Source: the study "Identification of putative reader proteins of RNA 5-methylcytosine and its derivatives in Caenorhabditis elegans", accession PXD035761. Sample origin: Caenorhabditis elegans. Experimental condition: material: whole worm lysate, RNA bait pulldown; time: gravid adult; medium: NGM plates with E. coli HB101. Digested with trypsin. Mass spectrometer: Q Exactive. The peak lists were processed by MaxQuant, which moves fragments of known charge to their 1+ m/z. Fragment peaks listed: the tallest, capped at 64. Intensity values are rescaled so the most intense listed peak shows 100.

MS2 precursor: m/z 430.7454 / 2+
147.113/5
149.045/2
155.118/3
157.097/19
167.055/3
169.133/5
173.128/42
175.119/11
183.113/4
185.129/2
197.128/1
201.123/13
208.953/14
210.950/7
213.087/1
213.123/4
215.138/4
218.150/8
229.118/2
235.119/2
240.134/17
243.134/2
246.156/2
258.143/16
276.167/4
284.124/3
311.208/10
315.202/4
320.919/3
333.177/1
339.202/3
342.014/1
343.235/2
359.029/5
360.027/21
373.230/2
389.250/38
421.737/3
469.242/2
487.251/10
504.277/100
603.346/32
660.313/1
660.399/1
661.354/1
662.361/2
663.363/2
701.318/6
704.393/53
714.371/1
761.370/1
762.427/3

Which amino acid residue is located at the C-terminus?
Arginine (R).

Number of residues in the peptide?
It has 8 residues.

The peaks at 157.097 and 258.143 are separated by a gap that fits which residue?
Peak-to-peak difference 101.046; matches threonine (T), residue mass 101.048.

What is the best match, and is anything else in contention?
GVTVN(+0.98)LTR
Certainty: very high
Also possible: none in contention

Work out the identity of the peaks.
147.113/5 ?
149.045/2 ?
155.118/3 ?
157.097/19 b2
167.055/3 ?
169.133/5 ?
173.128/42 internal VT-CO
175.119/11 y1
183.113/4 internal VT-H2O
185.129/2 ?
197.128/1 internal LT-H2O
201.123/13 internal VT
208.953/14 ?
210.950/7 ?
213.087/1 ?
213.123/4 ?
215.138/4 internal LT
218.150/8 ?
229.118/2 internal N(+0.98)L
235.119/2 ?
240.134/17 b3-H2O
243.134/2 ?
246.156/2 ?
258.143/16 b3
276.167/4 y2
284.124/3 ?
311.208/10 ?
315.202/4 ?
320.919/3 ?
333.177/1 ?
339.202/3 b4-H2O
342.014/1 ?
343.235/2 ?
359.029/5 ?
360.027/21 ?
373.230/2 ?
389.250/38 y3
421.737/3 prec-H2O^2
469.242/2 ?
487.251/10 y4-NH3
504.277/100 y4
603.346/32 y5
660.313/1 ?
660.399/1 ?
661.354/1 ?
662.361/2 ?
663.363/2 ?
701.318/6 ?
704.393/53 y6
714.371/1 ?
761.370/1 ?
762.427/3 ?

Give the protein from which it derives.
AMPK1_CBM domain-containing protein (CELE_F46H5.7, H2L049), residues 535 to 542.

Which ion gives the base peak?
The peak at m/z 504.277 is the ion y4, which here means the last 4 residues (NLTR), charge 1+.

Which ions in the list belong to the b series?
b2 and b3.

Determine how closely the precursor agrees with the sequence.
The expected m/z is 430.7454, making the error -0.1 ppm.